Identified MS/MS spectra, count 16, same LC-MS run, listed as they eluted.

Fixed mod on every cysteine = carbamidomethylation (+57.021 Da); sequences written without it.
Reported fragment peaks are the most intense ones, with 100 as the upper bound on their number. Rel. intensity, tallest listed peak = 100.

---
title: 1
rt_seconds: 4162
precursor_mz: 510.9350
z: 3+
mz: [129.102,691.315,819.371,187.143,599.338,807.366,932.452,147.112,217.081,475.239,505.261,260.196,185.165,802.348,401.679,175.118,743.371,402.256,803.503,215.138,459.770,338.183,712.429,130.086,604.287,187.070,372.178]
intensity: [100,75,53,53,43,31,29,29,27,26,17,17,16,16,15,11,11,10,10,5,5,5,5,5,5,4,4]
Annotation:
* 175.118 = y1
* 217.081 = int(SE)
* 338.183 = y2
* 372.178 = int(EEL)
* 401.679 = y6-NH3^2
* 475.239 = y3
* 505.261 = prec-NH3^3
* 599.338 = b5
* 604.287 = y4
* 691.315 = y5
* 712.429 = b6
* 802.348 = y6-NH3
* 819.371 = y6
* 932.452 = y7
ID: KEELVIQSEHYR 99%

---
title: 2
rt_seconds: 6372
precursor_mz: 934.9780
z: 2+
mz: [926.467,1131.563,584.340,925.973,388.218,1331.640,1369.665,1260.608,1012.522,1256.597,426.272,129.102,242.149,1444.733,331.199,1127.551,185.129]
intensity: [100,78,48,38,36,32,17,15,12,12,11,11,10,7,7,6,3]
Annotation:
* 129.102 = y1-H2O
* 331.199 = y3
* 388.218 = y4
* 584.340 = y6
* 925.973 = prec-H2O^2
* 926.467 = prec-NH3^2
* 1012.522 = y10
* 1127.551 = y11
* 1256.597 = y12
* 1369.665 = y13
ID: QGSVKLEDGGWQPVGPSK 90%
Looks chimeric with: ALLQIAEPGQSPQPHQR/2 at m/z 935.50, with b2 185.129, b4 426.272, y10 1131.563, y11 1260.608, y12 1331.640, y13 1444.733

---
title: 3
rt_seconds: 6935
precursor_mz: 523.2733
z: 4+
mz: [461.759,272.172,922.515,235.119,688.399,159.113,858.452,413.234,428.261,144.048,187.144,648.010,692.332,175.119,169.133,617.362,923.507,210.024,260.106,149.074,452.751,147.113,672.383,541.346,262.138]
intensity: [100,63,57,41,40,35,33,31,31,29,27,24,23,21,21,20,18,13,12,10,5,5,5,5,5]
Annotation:
* 147.113 = y1
* 235.119 = int(PH)
* 260.106 = b2
* 262.138 = y2
* 413.234 = y8^2
* 452.751 = y9-H2O^2
* 461.759 = y9^2
* 617.362 = y6
* 688.399 = y7
* 922.515 = y9
ID: MQFKDEYLIPHAAGVKDK 90%

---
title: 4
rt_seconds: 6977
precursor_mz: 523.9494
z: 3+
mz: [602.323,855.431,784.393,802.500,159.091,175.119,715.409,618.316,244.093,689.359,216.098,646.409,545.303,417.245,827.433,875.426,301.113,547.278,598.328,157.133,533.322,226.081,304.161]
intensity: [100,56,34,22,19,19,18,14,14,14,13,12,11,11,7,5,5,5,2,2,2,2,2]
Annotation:
* 175.119 = y1
* 216.098 = a3
* 226.081 = b3-H2O
* 244.093 = b3
* 304.161 = y2
* 417.245 = y3
* 545.303 = y4
* 598.328 = b6
* 602.323 = y5
* 689.359 = b14-H2O^2
* 715.409 = y6
* 784.393 = b8
* 827.433 = a9
* 855.431 = b9
ID: AGDRVVGEAIGQIER 99%

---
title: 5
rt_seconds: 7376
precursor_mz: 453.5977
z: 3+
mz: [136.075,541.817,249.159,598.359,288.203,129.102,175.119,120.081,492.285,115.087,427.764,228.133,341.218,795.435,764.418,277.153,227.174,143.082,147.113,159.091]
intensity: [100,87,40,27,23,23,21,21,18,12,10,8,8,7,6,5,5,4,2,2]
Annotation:
* 136.075 = immonium Y
* 175.119 = y1
* 249.159 = a2
* 277.153 = b2
* 288.203 = y2
* 427.764 = y7^2
* 492.285 = y8^2
* 541.817 = y9^2
* 598.359 = y10^2
ID: YLVEAIRPEIR 99%

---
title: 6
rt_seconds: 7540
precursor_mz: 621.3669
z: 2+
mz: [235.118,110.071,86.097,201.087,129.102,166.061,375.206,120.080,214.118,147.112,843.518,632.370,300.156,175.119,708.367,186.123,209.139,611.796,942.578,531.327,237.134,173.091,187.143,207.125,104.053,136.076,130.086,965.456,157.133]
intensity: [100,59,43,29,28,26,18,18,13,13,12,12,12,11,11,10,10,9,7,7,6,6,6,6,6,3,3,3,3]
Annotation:
* 86.097 = immonium L/I
* 104.053 = immonium M
* 129.102 = y1-H2O
* 130.086 = y1-NH3
* 147.112 = y1
* 173.091 = a2
* 201.087 = b2
* 300.156 = b3
* 375.206 = y3
* 843.518 = y7
* 942.578 = y8
ID: EAVVNLKLPMK 99%

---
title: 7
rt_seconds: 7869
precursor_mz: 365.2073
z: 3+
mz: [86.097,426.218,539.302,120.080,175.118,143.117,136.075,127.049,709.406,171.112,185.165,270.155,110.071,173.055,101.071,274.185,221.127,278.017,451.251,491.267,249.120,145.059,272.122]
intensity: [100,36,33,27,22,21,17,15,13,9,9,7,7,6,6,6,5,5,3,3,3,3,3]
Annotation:
* 86.097 = immonium L/I
* 110.071 = immonium H
* 143.117 = int(LG-CO)
* 145.059 = a2
* 171.112 = int(LG)
* 173.055 = b2
* 175.118 = y1
* 270.155 = y5^2
* 272.122 = b3
* 426.218 = y4
* 451.251 = b10-H2O^2
* 539.302 = y5
* 709.406 = y7
ID: GDVLGILGGHR 99%

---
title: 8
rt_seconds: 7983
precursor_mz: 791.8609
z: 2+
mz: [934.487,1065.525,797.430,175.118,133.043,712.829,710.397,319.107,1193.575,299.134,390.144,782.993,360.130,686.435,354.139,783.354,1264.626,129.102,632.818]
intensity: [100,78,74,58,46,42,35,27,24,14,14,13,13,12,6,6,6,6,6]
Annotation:
* 133.043 = immonium C(cam)
* 175.118 = y1
* 319.107 = b3
* 360.130 = int(CAQ)
* 390.144 = b4
* 632.818 = y11^2
* 710.397 = y6
* 712.829 = y12^2
* 783.354 = prec-NH3^2
* 797.430 = y7
* 934.487 = y8
* 1065.525 = y9
* 1193.575 = y10
* 1264.626 = y11
ID: SACAQMHSGFFALR 90%

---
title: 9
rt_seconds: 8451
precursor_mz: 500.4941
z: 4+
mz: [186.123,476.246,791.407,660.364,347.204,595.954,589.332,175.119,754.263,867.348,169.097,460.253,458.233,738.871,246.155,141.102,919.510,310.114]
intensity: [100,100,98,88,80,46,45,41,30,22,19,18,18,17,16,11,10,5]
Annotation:
* 175.119 = y1
* 186.123 = a2
* 246.155 = y2
* 310.114 = int(DGH)
* 347.204 = y3
* 458.233 = y4-H2O
* 460.253 = y8^2
* 476.246 = y4
* 589.332 = y5
* 595.954 = y16^3
* 660.364 = y6
* 738.871 = y13^2
* 791.407 = y7
* 919.510 = y8
ID: NVDGHDAEEIKMAIETAR 99%

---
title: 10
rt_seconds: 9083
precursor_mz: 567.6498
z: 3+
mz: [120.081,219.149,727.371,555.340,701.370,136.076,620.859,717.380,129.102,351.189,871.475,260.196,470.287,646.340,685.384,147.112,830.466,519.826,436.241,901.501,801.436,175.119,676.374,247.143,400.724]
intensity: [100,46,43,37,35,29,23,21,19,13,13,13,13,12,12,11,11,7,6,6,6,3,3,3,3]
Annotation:
* 129.102 = y1-H2O
* 136.076 = immonium Y
* 147.112 = y1
* 260.196 = y2
* 351.189 = b6^2
* 400.724 = b7^2
* 436.241 = b8^2
* 646.340 = y6
* 701.370 = b6
* 717.380 = y7
* 830.466 = y8
* 871.475 = b8
* 901.501 = y9
ID: GRPVYQVAIADAAEIK 90%

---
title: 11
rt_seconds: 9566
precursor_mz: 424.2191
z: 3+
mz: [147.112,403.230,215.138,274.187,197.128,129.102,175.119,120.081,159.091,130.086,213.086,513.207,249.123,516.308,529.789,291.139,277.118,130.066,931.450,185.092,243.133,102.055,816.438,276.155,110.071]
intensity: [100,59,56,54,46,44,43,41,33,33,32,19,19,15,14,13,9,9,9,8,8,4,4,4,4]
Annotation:
* 102.055 = a1
* 159.091 = immonium W
* 175.119 = y1
* 185.092 = int(PD-CO)
* 213.086 = int(PD)
* 215.138 = a2
* 243.133 = b2
* 274.187 = y2
* 403.230 = y3
* 513.207 = int(PDWN)
* 516.308 = y4
* 816.438 = y6
ID: EIPDWNIEVR 99%

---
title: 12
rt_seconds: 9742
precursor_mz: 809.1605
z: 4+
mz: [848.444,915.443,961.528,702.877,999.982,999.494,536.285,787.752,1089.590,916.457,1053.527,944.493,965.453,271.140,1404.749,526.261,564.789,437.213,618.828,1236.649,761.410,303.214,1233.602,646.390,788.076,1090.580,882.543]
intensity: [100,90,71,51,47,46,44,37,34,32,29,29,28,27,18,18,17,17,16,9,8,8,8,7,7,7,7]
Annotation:
* 303.214 = y2
* 437.213 = b4
* 536.285 = b5
* 564.789 = b11^2
* 618.828 = y10^2
* 646.390 = y5
* 702.877 = y12^2
* 761.410 = y6
* 848.444 = y7
* 915.443 = b18^2
* 944.493 = b9
* 961.528 = y8
* 999.494 = b20^2
* 1053.527 = y19^2
* 1089.590 = y9
* 1236.649 = y10
* 1404.749 = y12
ID: GELHVISAHPSPMLSASDPAFQLSDTIEKR 90%

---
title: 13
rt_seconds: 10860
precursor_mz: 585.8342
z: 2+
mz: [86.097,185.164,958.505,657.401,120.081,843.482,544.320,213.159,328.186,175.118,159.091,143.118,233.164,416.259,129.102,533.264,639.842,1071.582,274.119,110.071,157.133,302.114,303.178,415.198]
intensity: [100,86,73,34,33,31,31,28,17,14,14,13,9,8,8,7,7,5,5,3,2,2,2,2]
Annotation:
* 86.097 = immonium L/I
* 159.091 = immonium W
* 175.118 = y1
* 185.164 = a2
* 213.159 = b2
* 274.119 = int(DW-CO)
* 302.114 = int(DW)
* 303.178 = y2
* 328.186 = b3
* 415.198 = int(LDW)
* 416.259 = y3
* 544.320 = y4
* 657.401 = y5
* 843.482 = y6
* 958.505 = y7
* 1071.582 = y8
ID: VLDWLQLQR 99%

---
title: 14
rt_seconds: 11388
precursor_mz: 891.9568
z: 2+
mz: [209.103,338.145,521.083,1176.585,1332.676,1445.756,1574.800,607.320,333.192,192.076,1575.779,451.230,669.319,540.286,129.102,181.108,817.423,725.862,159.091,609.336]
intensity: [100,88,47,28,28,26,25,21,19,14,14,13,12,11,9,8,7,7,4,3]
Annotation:
* 129.102 = y1-H2O
* 159.091 = immonium W
* 181.108 = a2
* 209.103 = b2
* 333.192 = y2
* 338.145 = b3
* 451.230 = b4
* 607.320 = b6
* 609.336 = y4
* 669.319 = b12^2
* 725.862 = b13^2
* 1176.585 = y9
* 1332.676 = y11
* 1445.756 = y12
* 1574.800 = y13
ID: AHELGVMEVAHYLWK 99%

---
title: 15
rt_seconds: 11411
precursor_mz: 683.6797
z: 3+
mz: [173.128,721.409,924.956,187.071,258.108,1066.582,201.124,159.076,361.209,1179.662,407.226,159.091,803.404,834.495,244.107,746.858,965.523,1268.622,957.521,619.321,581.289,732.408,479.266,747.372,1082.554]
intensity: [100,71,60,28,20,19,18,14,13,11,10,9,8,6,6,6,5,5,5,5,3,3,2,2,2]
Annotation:
* 159.091 = immonium W
* 173.128 = a2
* 201.124 = b2
* 244.107 = int(GW)
* 407.226 = y3
* 581.289 = y5
* 746.858 = y12^2
* 803.404 = y13^2
* 924.956 = y15^2
* 1082.554 = y9
* 1268.622 = y10
ID: TVGWISHWKEMLSSPYK 90%

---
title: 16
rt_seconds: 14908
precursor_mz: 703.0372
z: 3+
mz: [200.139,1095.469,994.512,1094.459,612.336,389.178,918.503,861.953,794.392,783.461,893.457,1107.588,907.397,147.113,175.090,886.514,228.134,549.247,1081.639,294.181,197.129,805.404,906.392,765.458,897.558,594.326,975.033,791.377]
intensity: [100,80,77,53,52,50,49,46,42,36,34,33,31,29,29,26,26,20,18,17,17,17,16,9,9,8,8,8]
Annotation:
* 147.113 = y1
* 294.181 = y2
* 594.326 = b6-H2O
* 612.336 = b6
* 794.392 = y6
* 893.457 = y7
* 994.512 = y8
* 1107.588 = y9
ID: QLGAELPYQITVEIEEFK 90%

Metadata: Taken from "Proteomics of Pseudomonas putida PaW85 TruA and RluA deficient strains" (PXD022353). The sample analysed here came from Pseudomonas putida KT2440. Sample details: strain: PaW85 (KT2440 isogenic); material: whole cells; genotype: wild type; medium: M9 glucose + casamino acids; time: mid-log phase. The protease used was trypsin. Spectrometer: LTQ Orbitrap XL.